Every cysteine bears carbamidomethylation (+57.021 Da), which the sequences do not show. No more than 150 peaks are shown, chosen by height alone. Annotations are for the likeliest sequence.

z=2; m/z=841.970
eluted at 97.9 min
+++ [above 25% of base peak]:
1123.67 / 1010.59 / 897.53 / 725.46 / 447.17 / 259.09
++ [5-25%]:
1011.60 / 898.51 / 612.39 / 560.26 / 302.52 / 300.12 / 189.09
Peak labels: 897.53: y9, 1010.59: y10, 725.46: y7, 1123.67: y11, 447.17: b4, 259.09: int(EE), 560.26: b5, 1011.60: y10 iso1, 612.39: y6, 189.09: b2, 300.12: b3-H2O
Interpretation: TSEEIILGDLPAGIVR (confidence 90%)
PTMs: none | Formula: C74H127N19O25 | Matched intensity: 93% | Cleavages seen: 7 of 15 | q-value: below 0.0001 | Residues the ladder does not order: T1-S2, G8-D9, P11-R16

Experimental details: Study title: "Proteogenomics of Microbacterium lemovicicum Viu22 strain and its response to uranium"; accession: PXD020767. Biological source: Microbacterium sp. LEw-1055. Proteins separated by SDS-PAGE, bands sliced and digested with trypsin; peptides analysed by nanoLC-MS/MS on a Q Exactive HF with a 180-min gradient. Sample details: strain: Viu22. Proteins were cut into peptides with trypsin. Instrument for these spectra: Q Exactive HF.